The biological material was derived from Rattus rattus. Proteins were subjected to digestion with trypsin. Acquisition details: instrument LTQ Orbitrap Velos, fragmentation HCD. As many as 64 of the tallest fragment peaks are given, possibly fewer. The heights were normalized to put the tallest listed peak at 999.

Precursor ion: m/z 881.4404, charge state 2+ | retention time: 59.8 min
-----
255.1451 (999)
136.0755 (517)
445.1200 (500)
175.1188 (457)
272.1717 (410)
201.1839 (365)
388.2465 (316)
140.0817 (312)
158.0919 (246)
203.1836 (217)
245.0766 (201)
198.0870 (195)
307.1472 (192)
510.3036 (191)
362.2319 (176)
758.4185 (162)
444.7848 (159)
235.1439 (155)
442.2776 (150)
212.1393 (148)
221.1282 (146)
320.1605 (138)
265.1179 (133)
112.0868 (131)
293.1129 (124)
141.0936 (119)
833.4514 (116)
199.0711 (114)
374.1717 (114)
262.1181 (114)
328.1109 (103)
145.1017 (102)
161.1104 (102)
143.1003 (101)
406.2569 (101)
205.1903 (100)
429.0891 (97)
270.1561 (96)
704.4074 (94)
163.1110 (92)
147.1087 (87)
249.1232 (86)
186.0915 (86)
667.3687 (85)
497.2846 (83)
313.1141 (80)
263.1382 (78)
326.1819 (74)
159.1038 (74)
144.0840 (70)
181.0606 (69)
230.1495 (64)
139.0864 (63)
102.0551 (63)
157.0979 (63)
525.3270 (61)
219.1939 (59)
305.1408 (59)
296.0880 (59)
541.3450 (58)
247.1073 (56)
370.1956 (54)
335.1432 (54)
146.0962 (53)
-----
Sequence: [iTRAQ8plex]-TFNM[Oxidation]DEYVGLPR
Posterior probability: 99%
Runners-up: none in contention
Modified residues: an iTRAQ 8-plex tag on the N-terminus and oxidation on M4
Formula: C71[13C]7H120N19[15N]O24S
Monoisotopic mass: 1760.8710 Da
Mass error: -2.7 ppm
Order taken from the database: F2-N3, M4-D5, G9-L10
What each peak is:
* 102.0551 = imm(E)
* 112.0868 = imm(R-NH3)
* 136.0755 = imm(Y)
* 158.0919 = y1-NH3+
* 175.1188 = y1+
* 255.1451 = y2-NH3+
* 272.1717 = y2+
* 320.1605 = int(YVG)
* 406.2569 = b1+
* 442.2776 = y4+
* 541.3450 = y5+
* 667.3687 = b3+
* 704.4074 = y6+
* 833.4514 = y7+